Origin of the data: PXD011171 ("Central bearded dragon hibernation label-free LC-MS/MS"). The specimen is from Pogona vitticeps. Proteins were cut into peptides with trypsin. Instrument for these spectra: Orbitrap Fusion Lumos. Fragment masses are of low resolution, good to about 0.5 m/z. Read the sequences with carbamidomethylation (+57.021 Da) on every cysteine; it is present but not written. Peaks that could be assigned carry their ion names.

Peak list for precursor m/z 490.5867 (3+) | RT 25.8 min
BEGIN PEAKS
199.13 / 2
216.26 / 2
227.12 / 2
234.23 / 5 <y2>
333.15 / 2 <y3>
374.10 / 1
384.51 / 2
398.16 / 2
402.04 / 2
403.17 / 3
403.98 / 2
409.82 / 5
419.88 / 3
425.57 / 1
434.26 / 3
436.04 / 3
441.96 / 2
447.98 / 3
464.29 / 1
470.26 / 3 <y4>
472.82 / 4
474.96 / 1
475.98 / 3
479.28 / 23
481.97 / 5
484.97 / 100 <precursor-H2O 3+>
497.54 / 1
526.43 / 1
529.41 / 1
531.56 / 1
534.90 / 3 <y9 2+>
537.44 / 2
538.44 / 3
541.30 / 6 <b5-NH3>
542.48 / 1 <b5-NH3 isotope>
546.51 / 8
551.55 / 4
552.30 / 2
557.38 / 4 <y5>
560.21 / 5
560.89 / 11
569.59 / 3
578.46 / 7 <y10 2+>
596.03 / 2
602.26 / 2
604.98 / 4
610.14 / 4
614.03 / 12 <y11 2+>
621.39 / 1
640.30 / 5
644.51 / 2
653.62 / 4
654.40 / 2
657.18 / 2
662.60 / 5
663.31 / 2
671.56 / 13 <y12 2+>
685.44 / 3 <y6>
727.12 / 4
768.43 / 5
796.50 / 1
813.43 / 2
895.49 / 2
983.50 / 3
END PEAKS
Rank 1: QDASRVQQSHVSK (confident, 99%)
Calculated monoisotopic mass: 1468.7383 Da
Bonds covered: 9 of 12
Source protein: Synaptopodin-2 isoform X1 (SYNPO2, A0A6J0SQE1)
Species: Pogona vitticeps
Observed mass: 1468.738 Da
Residues whose order the peaks leave open: R5-Q7, S12-K13